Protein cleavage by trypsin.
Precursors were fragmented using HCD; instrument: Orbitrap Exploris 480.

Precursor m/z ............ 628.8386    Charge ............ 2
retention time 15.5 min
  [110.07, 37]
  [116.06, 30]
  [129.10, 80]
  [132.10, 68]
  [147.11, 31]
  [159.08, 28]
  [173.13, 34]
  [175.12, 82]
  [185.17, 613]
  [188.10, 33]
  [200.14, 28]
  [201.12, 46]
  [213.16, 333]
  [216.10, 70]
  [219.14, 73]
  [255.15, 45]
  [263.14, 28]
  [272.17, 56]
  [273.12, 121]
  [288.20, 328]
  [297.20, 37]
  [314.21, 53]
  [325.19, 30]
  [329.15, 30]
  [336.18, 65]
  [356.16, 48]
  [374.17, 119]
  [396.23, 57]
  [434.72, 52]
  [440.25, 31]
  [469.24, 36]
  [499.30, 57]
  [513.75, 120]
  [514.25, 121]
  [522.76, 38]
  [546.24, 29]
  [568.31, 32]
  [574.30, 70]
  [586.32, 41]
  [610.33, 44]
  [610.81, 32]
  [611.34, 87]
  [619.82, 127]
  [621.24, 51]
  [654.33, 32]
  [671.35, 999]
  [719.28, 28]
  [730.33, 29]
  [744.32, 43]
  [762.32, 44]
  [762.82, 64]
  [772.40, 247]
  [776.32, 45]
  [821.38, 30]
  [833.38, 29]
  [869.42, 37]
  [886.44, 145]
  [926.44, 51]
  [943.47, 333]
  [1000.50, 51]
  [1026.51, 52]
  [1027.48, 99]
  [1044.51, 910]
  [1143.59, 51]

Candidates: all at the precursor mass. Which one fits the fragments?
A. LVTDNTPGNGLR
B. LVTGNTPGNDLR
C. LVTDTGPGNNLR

LVTGNTPGNDLR, labeled B.

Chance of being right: 99%
Peak identities:
m/z 159.08: TG internal
m/z 173.13: VT-CO internal
m/z 175.12: y1
m/z 185.17: a2
m/z 188.10: NT-CO internal
m/z 201.12: VT internal
m/z 213.16: b2
m/z 216.10: NT internal
m/z 273.12: TGN internal
m/z 288.20: y2
m/z 314.21: b3
m/z 336.18: y6^2
m/z 374.17: TGNT internal
m/z 434.72: y8-H2O^2
m/z 513.75: y10-H2O^2
m/z 514.25: y10-NH3^2
m/z 522.76: y10^2
m/z 568.31: b6-H2O
m/z 574.30: y5
m/z 586.32: b6
m/z 654.33: y6-NH3
m/z 671.35: y6
m/z 772.40: y7
m/z 869.42: y8-NH3
m/z 886.44: y8
m/z 926.44: y9-NH3
m/z 943.47: y9
m/z 1026.51: y10-H2O
m/z 1027.48: y10-NH3
m/z 1044.51: y10
m/z 1143.59: y11